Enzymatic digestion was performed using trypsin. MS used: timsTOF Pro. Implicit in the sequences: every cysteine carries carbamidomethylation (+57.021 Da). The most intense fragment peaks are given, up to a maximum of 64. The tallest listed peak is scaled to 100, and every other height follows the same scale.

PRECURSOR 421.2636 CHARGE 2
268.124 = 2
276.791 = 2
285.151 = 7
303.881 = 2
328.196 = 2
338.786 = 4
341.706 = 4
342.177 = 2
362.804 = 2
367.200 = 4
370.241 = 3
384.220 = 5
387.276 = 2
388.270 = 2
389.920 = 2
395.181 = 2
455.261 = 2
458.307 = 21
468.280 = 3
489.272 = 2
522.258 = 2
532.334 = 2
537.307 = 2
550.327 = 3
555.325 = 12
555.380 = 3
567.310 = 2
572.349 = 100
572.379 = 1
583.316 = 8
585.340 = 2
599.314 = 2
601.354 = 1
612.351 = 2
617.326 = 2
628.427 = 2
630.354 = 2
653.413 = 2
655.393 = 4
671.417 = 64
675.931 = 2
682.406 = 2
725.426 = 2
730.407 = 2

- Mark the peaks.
  572.349: y5, 671.417: y6, 458.307: y4, 555.325: y5-NH3, 384.220: b4, 367.200: b4-NH3, 370.241: y3-NH3, 455.261: b5, 387.276: y3, 537.307: b6-NH3

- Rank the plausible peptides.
  GLVNAVLR
Estimated probability: 99%